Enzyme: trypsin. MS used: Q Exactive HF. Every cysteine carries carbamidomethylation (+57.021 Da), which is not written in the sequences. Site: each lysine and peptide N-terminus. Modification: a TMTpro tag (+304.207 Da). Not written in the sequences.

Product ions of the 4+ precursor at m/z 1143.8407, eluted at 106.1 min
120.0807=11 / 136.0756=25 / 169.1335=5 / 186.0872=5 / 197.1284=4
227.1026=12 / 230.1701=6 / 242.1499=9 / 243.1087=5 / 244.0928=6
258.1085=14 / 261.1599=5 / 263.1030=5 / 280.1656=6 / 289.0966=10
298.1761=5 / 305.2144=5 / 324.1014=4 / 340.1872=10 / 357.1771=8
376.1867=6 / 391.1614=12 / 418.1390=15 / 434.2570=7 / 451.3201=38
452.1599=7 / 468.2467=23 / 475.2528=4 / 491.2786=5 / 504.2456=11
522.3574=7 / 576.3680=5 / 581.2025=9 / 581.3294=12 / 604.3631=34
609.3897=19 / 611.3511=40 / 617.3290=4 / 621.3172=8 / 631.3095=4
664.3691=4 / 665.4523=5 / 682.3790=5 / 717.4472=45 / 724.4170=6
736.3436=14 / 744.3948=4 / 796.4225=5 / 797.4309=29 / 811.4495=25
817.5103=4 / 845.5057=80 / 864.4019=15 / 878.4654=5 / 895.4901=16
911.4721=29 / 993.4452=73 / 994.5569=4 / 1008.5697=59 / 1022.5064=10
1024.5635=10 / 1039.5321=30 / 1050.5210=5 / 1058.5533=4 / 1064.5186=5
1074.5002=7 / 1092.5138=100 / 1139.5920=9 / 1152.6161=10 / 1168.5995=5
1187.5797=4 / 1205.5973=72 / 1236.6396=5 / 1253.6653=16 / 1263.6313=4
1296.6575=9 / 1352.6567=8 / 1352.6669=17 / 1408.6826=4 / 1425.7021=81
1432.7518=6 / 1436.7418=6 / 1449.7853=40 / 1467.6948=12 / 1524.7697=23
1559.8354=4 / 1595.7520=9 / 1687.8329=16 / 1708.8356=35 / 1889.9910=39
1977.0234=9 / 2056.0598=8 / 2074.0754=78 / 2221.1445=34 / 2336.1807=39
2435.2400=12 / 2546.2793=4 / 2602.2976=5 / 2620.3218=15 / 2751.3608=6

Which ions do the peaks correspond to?
451.32 = y1, 611.35 = y2, 797.43 = y3, 911.47 = y4, 1039.53 = y5, 1152.62 = y6, 1253.67 = y7, 1449.79 = y9, 434.26 = b1, 491.28 = b2, 604.36 = b3, 717.45 = b4, 845.51 = b5, 1008.57 = b6, 1168.60 = b7, 1296.66 = b8, 1425.70 = b9, 1524.77 = b10, 1687.83 = b11, 1022.51 = y5-NH3, 1236.64 = y7-NH3, 1432.75 = y9-NH3, 1559.84 = y10-H2O, 1408.68 = b9-NH3, 576.37 = a3, 817.51 = a5, 1139.59 = precursor-NH3(4+), 280.17 = PVT-H2O internal, 298.18 = PVT internal, 340.19 = PEL internal, 357.18 = QEV internal, 418.14 = CQE internal, 452.16 = QYC internal, 468.25 = PELQ internal, 581.20 = YCQE internal, 581.33 = PELQI internal, 682.38 = PELQIT internal, 136.08 = imm Y, 305.21 = intact tag

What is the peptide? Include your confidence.
#1 EGILQYCQEVYPELQITNVVEANQPVTIQNWCK: very strong, 99%

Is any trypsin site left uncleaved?
It has none.

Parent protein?
Amyloid-beta precursor protein (App, P08592), residues 67 to 99.

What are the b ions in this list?
b1, b2, b3, b4, b5, b6, b7, b8, b9, b10 and b11.

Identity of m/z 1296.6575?
Peak at m/z 1296.6575, assigned b8: the first 8 residues (EGILQYCQ), charge 1+.